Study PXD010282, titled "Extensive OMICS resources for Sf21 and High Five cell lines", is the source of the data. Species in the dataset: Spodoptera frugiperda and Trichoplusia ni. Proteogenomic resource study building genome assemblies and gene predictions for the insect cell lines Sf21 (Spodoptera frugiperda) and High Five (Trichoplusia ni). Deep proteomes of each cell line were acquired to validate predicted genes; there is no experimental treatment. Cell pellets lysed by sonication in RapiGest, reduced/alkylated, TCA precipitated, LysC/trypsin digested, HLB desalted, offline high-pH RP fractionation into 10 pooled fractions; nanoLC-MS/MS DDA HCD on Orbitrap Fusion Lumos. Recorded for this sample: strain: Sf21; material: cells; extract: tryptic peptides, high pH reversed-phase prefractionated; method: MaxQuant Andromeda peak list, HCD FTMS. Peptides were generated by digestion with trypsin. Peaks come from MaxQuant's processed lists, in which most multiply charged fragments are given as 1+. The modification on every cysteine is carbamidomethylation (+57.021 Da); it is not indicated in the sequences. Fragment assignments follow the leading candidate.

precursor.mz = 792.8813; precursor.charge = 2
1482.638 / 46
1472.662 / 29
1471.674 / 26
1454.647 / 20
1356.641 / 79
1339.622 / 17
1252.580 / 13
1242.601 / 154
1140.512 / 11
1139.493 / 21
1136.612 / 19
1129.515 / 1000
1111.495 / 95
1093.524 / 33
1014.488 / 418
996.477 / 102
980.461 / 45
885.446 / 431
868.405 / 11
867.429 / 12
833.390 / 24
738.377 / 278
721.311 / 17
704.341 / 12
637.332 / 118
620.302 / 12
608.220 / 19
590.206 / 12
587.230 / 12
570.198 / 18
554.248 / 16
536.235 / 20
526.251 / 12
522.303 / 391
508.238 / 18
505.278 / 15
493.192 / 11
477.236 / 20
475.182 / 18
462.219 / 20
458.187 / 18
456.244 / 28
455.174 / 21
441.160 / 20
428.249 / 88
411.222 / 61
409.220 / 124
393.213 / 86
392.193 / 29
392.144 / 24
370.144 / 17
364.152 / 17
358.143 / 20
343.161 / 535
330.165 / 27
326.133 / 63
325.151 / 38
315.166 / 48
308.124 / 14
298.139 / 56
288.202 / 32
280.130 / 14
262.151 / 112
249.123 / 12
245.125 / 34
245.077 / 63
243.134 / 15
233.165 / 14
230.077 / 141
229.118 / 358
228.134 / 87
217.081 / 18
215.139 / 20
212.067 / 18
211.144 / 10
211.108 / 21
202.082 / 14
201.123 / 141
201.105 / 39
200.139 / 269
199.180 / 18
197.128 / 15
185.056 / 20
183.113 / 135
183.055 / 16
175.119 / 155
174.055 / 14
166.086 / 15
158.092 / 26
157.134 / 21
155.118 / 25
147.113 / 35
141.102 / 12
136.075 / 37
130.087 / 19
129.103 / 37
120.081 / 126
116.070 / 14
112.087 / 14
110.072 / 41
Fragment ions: 175.12 y1+, 262.15 y2+, 409.22 y3+, 522.30 y4+, 637.33 y5+, 738.38 y6+, 885.45 y7+, 1014.49 y8+, 1129.52 y9+, 1242.60 y10+, 1356.64 y11+, 1471.67 y12+, 229.12 b2+, 343.16 b3+, 456.24 b4+, 158.09 y1-NH3+, 245.13 y2-NH3+, 392.19 y3-NH3+, 505.28 y4-NH3+, 620.30 y5-NH3+, 867.43 y7-H2O+, 996.48 y8-H2O+, 1111.50 y9-H2O+, 1339.62 y11-NH3+, 1454.65 y12-NH3+, 211.11 b2-H2O+, 325.15 b3-H2O+, 326.13 b3-NH3+, 554.25 b5-NH3+, 201.12 a2+, 315.17 a3+, 428.25 a4+, 200.14 int(NI-CO), 202.08 int(DN-CO), 217.08 int(TD), 228.13 int(NI), 230.08 int(DN), 245.08 int(DE), 249.12 int(FT), 330.17 int(TDL), 364.15 int(FTD), 392.14 int(DEF), 458.19 int(DNID), 477.24 int(FTDL), 493.19 int(DEFT), 112.09 imm. R-NH3, 120.08 imm. F
Candidate: LDNIDEFTDLFSR
Estimated probability: 99%
Other candidates: none
Modifications: none
Elemental formula: C70H105N17O25
Theoretical neutral mass: 1583.7468 Da
Precursor error: +0.8 ppm
Share of listed intensity explained: 81%
Bond coverage: 12 of 12
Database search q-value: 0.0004